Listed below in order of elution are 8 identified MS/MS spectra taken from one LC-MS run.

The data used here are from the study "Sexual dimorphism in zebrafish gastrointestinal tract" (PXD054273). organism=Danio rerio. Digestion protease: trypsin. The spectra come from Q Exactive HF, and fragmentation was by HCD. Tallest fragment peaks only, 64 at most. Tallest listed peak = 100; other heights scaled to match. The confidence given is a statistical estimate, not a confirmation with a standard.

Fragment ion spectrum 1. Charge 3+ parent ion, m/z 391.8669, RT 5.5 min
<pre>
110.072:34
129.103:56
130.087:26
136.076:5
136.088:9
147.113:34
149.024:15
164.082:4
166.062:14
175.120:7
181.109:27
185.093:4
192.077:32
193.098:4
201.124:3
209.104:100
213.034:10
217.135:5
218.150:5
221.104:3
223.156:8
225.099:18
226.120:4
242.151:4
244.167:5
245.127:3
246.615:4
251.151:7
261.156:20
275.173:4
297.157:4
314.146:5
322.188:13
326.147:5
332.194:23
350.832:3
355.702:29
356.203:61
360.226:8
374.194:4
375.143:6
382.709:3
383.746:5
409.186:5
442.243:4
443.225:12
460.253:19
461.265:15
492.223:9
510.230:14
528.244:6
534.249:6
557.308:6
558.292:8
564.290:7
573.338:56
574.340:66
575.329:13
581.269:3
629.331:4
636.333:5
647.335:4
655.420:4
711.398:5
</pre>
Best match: SHTTTANTVNK (99%)
Modifications: none | Calculated mass: 1172.5786 Da
Fragment ions:
<pre>
110.072:34 (imm H)
129.103:56 (y1-H2O)
130.087:26 (y1-NH3)
136.076:5 (unknown)
136.088:9 (unknown)
147.113:34 (y1)
149.024:15 (unknown)
164.082:4 (unknown)
166.062:14 (unknown)
175.120:7 (unknown)
181.109:27 (unknown)
185.093:4 (unknown)
192.077:32 (unknown)
193.098:4 (unknown)
201.124:3 (unknown)
209.104:100 (unknown)
213.034:10 (unknown)
217.135:5 (unknown)
218.150:5 (unknown)
221.104:3 (unknown)
223.156:8 (unknown)
225.099:18 (b2)
226.120:4 (unknown)
242.151:4 (unknown)
244.167:5 (unknown)
245.127:3 (unknown)
246.615:4 (unknown)
251.151:7 (unknown)
261.156:20 (y2)
275.173:4 (unknown)
297.157:4 (unknown)
314.146:5 (unknown)
322.188:13 (unknown)
326.147:5 (b3)
332.194:23 (unknown)
350.832:3 (unknown)
355.702:29 (unknown)
356.203:61 (unknown)
360.226:8 (y3)
374.194:4 (unknown)
375.143:6 (unknown)
382.709:3 (unknown)
383.746:5 (unknown)
409.186:5 (b4-H2O)
442.243:4 (unknown)
443.225:12 (unknown)
460.253:19 (unknown)
461.265:15 (unknown)
492.223:9 (unknown)
510.230:14 (b5-H2O)
528.244:6 (b5)
534.249:6 (unknown)
557.308:6 (y5-H2O)
558.292:8 (y5-NH3)
564.290:7 (unknown)
573.338:56 (unknown)
574.340:66 (unknown)
575.329:13 (unknown)
581.269:3 (b6-H2O)
629.331:4 (y6-NH3)
636.333:5 (unknown)
647.335:4 (unknown)
655.420:4 (unknown)
711.398:5 (unknown)
</pre>

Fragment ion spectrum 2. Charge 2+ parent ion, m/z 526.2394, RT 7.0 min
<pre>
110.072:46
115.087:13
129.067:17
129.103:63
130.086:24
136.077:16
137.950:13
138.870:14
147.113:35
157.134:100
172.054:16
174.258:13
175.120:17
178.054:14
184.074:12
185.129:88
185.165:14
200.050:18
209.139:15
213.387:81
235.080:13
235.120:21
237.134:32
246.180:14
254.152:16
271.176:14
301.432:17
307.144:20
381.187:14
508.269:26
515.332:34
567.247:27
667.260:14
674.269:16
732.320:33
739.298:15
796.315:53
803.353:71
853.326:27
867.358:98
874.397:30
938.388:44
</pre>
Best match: IAAGGDGESM(ox)K (99%)
Modifications: oxidation on M10 | Calculated mass: 1050.4652 Da
Fragment ions:
<pre>
110.072:46 (unknown)
115.087:13 (unknown)
129.067:17 (unknown)
129.103:63 (y1-H2O)
130.086:24 (y1-NH3)
136.077:16 (unknown)
137.950:13 (unknown)
138.870:14 (unknown)
147.113:35 (y1)
157.134:100 (a2)
172.054:16 (unknown)
174.258:13 (unknown)
175.120:17 (unknown)
178.054:14 (unknown)
184.074:12 (unknown)
185.129:88 (b2)
185.165:14 (unknown)
200.050:18 (unknown)
209.139:15 (unknown)
213.387:81 (unknown)
235.080:13 (unknown)
235.120:21 (unknown)
237.134:32 (unknown)
246.180:14 (unknown)
254.152:16 (unknown)
271.176:14 (unknown)
301.432:17 (unknown)
307.144:20 (unknown)
381.187:14 (y3)
508.269:26 (unknown)
515.332:34 (unknown)
567.247:27 (y5)
667.260:14 (unknown)
674.269:16 (unknown)
732.320:33 (y8-CH4SO)
739.298:15 (y7)
796.315:53 (y8)
803.353:71 (y9-CH4SO)
853.326:27 (unknown)
867.358:98 (y9)
874.397:30 (y10-CH4SO)
938.388:44 (y10)
</pre>

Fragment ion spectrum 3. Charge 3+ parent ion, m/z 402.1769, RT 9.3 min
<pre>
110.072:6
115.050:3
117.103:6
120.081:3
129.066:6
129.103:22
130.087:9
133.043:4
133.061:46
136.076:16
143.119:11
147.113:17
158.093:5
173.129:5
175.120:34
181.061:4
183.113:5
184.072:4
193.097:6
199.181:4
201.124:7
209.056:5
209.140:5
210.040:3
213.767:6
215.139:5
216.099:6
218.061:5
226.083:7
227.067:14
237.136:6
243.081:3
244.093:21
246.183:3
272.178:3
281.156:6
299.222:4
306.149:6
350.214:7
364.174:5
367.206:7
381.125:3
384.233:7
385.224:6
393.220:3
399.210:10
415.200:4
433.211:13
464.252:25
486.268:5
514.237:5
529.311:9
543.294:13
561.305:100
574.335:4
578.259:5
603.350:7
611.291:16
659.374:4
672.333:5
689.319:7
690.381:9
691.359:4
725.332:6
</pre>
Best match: VC(cam)GYNPDSHR (99%)
Modifications: carbamidomethylation on C2 | Calculated mass: 1203.5091 Da
Fragment ions:
<pre>
110.072:6 (imm H)
115.050:3 (unknown)
117.103:6 (unknown)
120.081:3 (unknown)
129.066:6 (unknown)
129.103:22 (unknown)
130.087:9 (unknown)
133.043:4 (imm C(cam))
133.061:46 (unknown)
136.076:16 (imm Y)
143.119:11 (unknown)
147.113:17 (unknown)
158.093:5 (y1-NH3)
173.129:5 (unknown)
175.120:34 (y1)
181.061:4 (unknown)
183.113:5 (unknown)
184.072:4 (unknown)
193.097:6 (unknown)
199.181:4 (unknown)
201.124:7 (unknown)
209.056:5 (unknown)
209.140:5 (unknown)
210.040:3 (unknown)
213.767:6 (unknown)
215.139:5 (unknown)
216.099:6 (unknown)
218.061:5 (unknown)
226.083:7 (unknown)
227.067:14 (unknown)
237.136:6 (unknown)
243.081:3 (unknown)
244.093:21 (unknown)
246.183:3 (unknown)
272.178:3 (unknown)
281.156:6 (unknown)
299.222:4 (unknown)
306.149:6 (y5++)
350.214:7 (unknown)
364.174:5 (unknown)
367.206:7 (unknown)
381.125:3 (unknown)
384.233:7 (unknown)
385.224:6 (unknown)
393.220:3 (unknown)
399.210:10 (y3)
415.200:4 (unknown)
433.211:13 (unknown)
464.252:25 (unknown)
486.268:5 (unknown)
514.237:5 (y4)
529.311:9 (unknown)
543.294:13 (unknown)
561.305:100 (unknown)
574.335:4 (unknown)
578.259:5 (unknown)
603.350:7 (unknown)
611.291:16 (y5)
659.374:4 (unknown)
672.333:5 (unknown)
689.319:7 (unknown)
690.381:9 (unknown)
691.359:4 (unknown)
725.332:6 (y6)
</pre>

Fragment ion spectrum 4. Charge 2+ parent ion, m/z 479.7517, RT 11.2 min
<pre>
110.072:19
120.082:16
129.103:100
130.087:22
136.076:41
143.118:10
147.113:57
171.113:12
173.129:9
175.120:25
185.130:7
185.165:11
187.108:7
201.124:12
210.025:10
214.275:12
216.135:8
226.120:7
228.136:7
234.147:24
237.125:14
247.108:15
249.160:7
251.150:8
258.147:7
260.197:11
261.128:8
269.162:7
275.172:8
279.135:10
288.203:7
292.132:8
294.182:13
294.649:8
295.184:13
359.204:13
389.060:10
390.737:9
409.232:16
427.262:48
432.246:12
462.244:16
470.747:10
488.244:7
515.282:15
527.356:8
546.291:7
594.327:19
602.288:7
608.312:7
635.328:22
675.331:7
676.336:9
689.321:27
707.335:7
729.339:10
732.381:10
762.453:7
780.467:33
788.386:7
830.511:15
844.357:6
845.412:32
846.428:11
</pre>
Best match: IGVSNEPSR (99%)
Modifications: none | Calculated mass: 957.4880 Da
Fragment ions:
<pre>
110.072:19 (unknown)
120.082:16 (unknown)
129.103:100 (unknown)
130.087:22 (unknown)
136.076:41 (unknown)
143.118:10 (a2)
147.113:57 (unknown)
171.113:12 (b2)
173.129:9 (unknown)
175.120:25 (y1)
185.130:7 (unknown)
185.165:11 (unknown)
187.108:7 (unknown)
201.124:12 (unknown)
210.025:10 (unknown)
214.275:12 (unknown)
216.135:8 (unknown)
226.120:7 (unknown)
228.136:7 (unknown)
234.147:24 (unknown)
237.125:14 (unknown)
247.108:15 (unknown)
249.160:7 (unknown)
251.150:8 (unknown)
258.147:7 (unknown)
260.197:11 (unknown)
261.128:8 (unknown)
269.162:7 (unknown)
275.172:8 (unknown)
279.135:10 (unknown)
288.203:7 (unknown)
292.132:8 (unknown)
294.182:13 (unknown)
294.649:8 (unknown)
295.184:13 (unknown)
359.204:13 (y3)
389.060:10 (unknown)
390.737:9 (unknown)
409.232:16 (unknown)
427.262:48 (unknown)
432.246:12 (unknown)
462.244:16 (unknown)
470.747:10 (parent-H2O++)
488.244:7 (y4)
515.282:15 (unknown)
527.356:8 (unknown)
546.291:7 (unknown)
594.327:19 (unknown)
602.288:7 (y5)
608.312:7 (unknown)
635.328:22 (unknown)
675.331:7 (unknown)
676.336:9 (unknown)
689.321:27 (y6)
707.335:7 (unknown)
729.339:10 (unknown)
732.381:10 (unknown)
762.453:7 (unknown)
780.467:33 (unknown)
788.386:7 (y7)
830.511:15 (unknown)
844.357:6 (unknown)
845.412:32 (y8)
846.428:11 (unknown)
</pre>

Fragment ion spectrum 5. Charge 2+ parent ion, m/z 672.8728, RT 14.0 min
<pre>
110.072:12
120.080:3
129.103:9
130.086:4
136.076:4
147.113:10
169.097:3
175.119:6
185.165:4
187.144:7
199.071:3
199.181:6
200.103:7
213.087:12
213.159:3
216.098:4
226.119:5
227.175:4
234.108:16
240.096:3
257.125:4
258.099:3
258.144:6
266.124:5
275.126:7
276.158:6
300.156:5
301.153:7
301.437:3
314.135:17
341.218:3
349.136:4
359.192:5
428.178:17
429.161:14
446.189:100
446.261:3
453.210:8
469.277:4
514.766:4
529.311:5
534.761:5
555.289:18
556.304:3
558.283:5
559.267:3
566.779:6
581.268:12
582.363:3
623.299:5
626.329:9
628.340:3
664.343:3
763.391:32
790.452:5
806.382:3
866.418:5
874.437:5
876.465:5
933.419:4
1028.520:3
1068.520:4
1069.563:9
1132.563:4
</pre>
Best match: LVQQIHAPPGER (99%)
Modifications: none | Calculated mass: 1343.7310 Da
Fragment ions:
<pre>
110.072:12 (imm H)
120.080:3 (unknown)
129.103:9 (unknown)
130.086:4 (unknown)
136.076:4 (unknown)
147.113:10 (unknown)
169.097:3 (unknown)
175.119:6 (y1)
185.165:4 (a2)
187.144:7 (unknown)
199.071:3 (unknown)
199.181:6 (unknown)
200.103:7 (unknown)
213.087:12 (unknown)
213.159:3 (b2)
216.098:4 (unknown)
226.119:5 (unknown)
227.175:4 (unknown)
234.108:16 (unknown)
240.096:3 (unknown)
257.125:4 (unknown)
258.099:3 (unknown)
258.144:6 (unknown)
266.124:5 (unknown)
275.126:7 (unknown)
276.158:6 (unknown)
300.156:5 (unknown)
301.153:7 (unknown)
301.437:3 (unknown)
314.135:17 (unknown)
341.218:3 (b3)
349.136:4 (unknown)
359.192:5 (unknown)
428.178:17 (unknown)
429.161:14 (unknown)
446.189:100 (unknown)
446.261:3 (unknown)
453.210:8 (unknown)
469.277:4 (b4)
514.766:4 (unknown)
529.311:5 (unknown)
534.761:5 (unknown)
555.289:18 (y5)
556.304:3 (unknown)
558.283:5 (y10-NH3++)
559.267:3 (unknown)
566.779:6 (unknown)
581.268:12 (unknown)
582.363:3 (b5)
623.299:5 (unknown)
626.329:9 (y6)
628.340:3 (unknown)
664.343:3 (unknown)
763.391:32 (y7)
790.452:5 (b7)
806.382:3 (unknown)
866.418:5 (unknown)
874.437:5 (unknown)
876.465:5 (y8)
933.419:4 (unknown)
1028.520:3 (unknown)
1068.520:4 (unknown)
1069.563:9 (unknown)
1132.563:4 (unknown)
</pre>

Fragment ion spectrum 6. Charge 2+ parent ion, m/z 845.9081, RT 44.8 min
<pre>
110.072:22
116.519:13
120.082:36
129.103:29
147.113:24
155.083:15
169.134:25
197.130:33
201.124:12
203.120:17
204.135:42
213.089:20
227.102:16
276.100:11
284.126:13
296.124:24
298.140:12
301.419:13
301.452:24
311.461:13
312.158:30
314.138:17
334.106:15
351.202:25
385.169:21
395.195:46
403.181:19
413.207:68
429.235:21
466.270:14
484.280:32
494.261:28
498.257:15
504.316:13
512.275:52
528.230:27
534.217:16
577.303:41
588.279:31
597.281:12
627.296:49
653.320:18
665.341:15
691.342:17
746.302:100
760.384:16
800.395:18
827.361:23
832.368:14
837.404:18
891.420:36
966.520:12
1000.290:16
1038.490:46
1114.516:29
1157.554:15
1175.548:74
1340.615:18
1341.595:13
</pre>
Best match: ATETIHFAENPEFGK (99%)
Modifications: none | Calculated mass: 1689.7999 Da
Fragment ions:
<pre>
110.072:22 (imm H)
116.519:13 (unknown)
120.082:36 (imm F)
129.103:29 (y1-H2O)
147.113:24 (y1)
155.083:15 (b2-H2O)
169.134:25 (unknown)
197.130:33 (unknown)
201.124:12 (unknown)
203.120:17 (unknown)
204.135:42 (y2)
213.089:20 (unknown)
227.102:16 (internal-PE)
276.100:11 (unknown)
284.126:13 (b3-H2O)
296.124:24 (unknown)
298.140:12 (unknown)
301.419:13 (unknown)
301.452:24 (unknown)
311.461:13 (unknown)
312.158:30 (unknown)
314.138:17 (unknown)
334.106:15 (unknown)
351.202:25 (y3)
385.169:21 (b4-H2O)
395.195:46 (unknown)
403.181:19 (b4)
413.207:68 (unknown)
429.235:21 (unknown)
466.270:14 (unknown)
484.280:32 (unknown)
494.261:28 (unknown)
498.257:15 (b5-H2O)
504.316:13 (unknown)
512.275:52 (unknown)
528.230:27 (unknown)
534.217:16 (unknown)
577.303:41 (y5)
588.279:31 (y10++)
597.281:12 (b11-H2O++)
627.296:49 (unknown)
653.320:18 (b6)
665.341:15 (unknown)
691.342:17 (y6)
746.302:100 (unknown)
760.384:16 (unknown)
800.395:18 (b7)
827.361:23 (unknown)
832.368:14 (unknown)
837.404:18 (parent-NH3++)
891.420:36 (y8)
966.520:12 (unknown)
1000.290:16 (unknown)
1038.490:46 (y9)
1114.516:29 (b10)
1157.554:15 (unknown)
1175.548:74 (y10)
1340.615:18 (b12)
1341.595:13 (unknown)
</pre>

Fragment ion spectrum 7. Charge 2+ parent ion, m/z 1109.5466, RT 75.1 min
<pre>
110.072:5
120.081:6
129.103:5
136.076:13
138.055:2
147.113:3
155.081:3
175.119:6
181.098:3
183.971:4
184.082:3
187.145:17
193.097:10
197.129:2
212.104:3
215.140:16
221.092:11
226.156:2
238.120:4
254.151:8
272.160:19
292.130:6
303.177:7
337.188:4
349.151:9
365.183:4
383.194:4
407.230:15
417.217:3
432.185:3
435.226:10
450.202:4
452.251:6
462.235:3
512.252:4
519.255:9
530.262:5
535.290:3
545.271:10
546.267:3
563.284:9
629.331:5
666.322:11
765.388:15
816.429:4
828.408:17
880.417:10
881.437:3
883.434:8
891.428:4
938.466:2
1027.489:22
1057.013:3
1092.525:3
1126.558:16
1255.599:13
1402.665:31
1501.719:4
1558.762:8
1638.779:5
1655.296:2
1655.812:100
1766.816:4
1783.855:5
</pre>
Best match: TLGYQPGVFEVFDVFSEQR (99%)
Modifications: none | Calculated mass: 2217.0742 Da
Fragment ions:
<pre>
110.072:5 (unknown)
120.081:6 (imm F)
129.103:5 (unknown)
136.076:13 (imm Y)
138.055:2 (unknown)
147.113:3 (unknown)
155.081:3 (internal-PG)
175.119:6 (y1)
181.098:3 (unknown)
183.971:4 (unknown)
184.082:3 (unknown)
187.145:17 (a2)
193.097:10 (internal-GY-CO)
197.129:2 (b2-H2O)
212.104:3 (unknown)
215.140:16 (b2)
221.092:11 (internal-GY)
226.156:2 (unknown)
238.120:4 (unknown)
254.151:8 (b3-H2O)
272.160:19 (b3)
292.130:6 (internal-YQ)
303.177:7 (y2)
337.188:4 (unknown)
349.151:9 (internal-GYQ)
365.183:4 (unknown)
383.194:4 (unknown)
407.230:15 (a4)
417.217:3 (b4-H2O)
432.185:3 (unknown)
435.226:10 (b4)
450.202:4 (unknown)
452.251:6 (unknown)
462.235:3 (internal-LGYQ)
512.252:4 (unknown)
519.255:9 (y4)
530.262:5 (internal-PGVFE)
535.290:3 (a5)
545.271:10 (b5-H2O)
546.267:3 (unknown)
563.284:9 (b5)
629.331:5 (internal-PGVFEV)
666.322:11 (y5)
765.388:15 (y6)
816.429:4 (b8)
828.408:17 (y14++)
880.417:10 (y7)
881.437:3 (unknown)
883.434:8 (y15-H2O++)
891.428:4 (unknown)
938.466:2 (unknown)
1027.489:22 (y8)
1057.013:3 (unknown)
1092.525:3 (b10)
1126.558:16 (y9)
1255.599:13 (y10)
1402.665:31 (y11)
1501.719:4 (y12)
1558.762:8 (y13)
1638.779:5 (y14-NH3)
1655.296:2 (unknown)
1655.812:100 (y14)
1766.816:4 (unknown)
1783.855:5 (y15)
</pre>

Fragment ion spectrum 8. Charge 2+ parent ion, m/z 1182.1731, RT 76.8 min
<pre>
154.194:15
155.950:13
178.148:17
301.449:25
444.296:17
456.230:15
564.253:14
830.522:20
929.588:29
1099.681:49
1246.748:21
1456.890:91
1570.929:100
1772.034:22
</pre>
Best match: VSSFATSINPLFGIVTSVVAVVR (90%)
Modifications: none | Calculated mass: 2362.3260 Da
Fragment ions:
<pre>
154.194:15 (unknown)
155.950:13 (unknown)
178.148:17 (unknown)
301.449:25 (unknown)
444.296:17 (y4)
456.230:15 (unknown)
564.253:14 (unknown)
830.522:20 (y8)
929.588:29 (y9)
1099.681:49 (y11)
1246.748:21 (y12)
1456.890:91 (y14)
1570.929:100 (y15)
1772.034:22 (unknown)
</pre>